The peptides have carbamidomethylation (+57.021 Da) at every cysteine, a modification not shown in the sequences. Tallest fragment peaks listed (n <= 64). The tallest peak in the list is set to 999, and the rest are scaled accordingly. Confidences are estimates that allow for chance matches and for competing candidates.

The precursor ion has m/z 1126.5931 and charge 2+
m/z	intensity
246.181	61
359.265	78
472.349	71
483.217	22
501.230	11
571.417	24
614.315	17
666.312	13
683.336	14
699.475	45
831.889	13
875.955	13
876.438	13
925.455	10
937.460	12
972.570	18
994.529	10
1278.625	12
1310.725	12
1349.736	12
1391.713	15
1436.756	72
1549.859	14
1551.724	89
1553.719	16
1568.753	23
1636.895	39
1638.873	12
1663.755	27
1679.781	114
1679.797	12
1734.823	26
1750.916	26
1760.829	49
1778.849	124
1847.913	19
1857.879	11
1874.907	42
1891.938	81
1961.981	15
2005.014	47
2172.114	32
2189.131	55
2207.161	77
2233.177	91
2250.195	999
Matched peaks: no ion series assigned
First choice: no confident match
Observed mass: 2251.172 Da

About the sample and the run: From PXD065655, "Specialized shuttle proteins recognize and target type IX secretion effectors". In terms of species, the sample is from Flavobacterium johnsoniae. Protease: trypsin. The spectra were recorded on Q Exactive Plus. Where isotope peaks gave a fragment's charge, it was converted to its singly charged m/z.